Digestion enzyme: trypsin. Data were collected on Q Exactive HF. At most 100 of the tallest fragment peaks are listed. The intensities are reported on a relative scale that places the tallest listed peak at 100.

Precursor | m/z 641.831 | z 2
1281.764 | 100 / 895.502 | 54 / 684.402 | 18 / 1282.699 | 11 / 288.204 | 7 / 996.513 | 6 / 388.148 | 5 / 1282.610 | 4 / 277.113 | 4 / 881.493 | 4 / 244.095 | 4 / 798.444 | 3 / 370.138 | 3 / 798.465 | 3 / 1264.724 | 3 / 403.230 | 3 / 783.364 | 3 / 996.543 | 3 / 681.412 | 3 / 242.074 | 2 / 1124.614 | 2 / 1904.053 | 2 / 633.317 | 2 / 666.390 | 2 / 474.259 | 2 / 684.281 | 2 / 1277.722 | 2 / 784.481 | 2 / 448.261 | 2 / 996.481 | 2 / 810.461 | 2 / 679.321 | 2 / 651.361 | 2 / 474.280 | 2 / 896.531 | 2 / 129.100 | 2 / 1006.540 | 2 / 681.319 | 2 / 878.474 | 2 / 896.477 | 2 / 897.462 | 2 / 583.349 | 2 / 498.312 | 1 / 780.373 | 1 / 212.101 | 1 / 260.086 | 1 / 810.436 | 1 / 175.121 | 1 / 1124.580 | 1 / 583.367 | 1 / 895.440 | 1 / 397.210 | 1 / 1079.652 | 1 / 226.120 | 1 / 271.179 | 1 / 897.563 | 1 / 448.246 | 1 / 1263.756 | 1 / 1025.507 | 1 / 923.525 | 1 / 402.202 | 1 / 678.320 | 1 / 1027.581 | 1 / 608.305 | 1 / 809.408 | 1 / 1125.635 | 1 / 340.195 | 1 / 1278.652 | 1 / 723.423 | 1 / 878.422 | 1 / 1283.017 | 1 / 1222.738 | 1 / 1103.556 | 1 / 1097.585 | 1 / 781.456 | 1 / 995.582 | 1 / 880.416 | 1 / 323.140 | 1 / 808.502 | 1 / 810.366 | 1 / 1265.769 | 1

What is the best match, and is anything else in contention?
GSDQPNPLADLR
How sure: 0.99

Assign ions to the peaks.
y1 (175.12), b3-H2O (242.07), b3 (260.09), y2-NH3 (271.18), y2 (288.20), b4-H2O (370.14), b4 (388.15), int PLAD (397.21), y3 (403.23), y8^2 (448.25), y4 (474.26), int PNPLAD (608.31), prec-NH3^2 (633.32), y6-H2O (666.39), y6 (684.40), y7 (798.44), y8-NH3 (878.47), b9 (880.42), y8 (895.50), y9-NH3 (1006.54)

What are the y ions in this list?
y1, y2, y3, y4, y6, y7 and y8.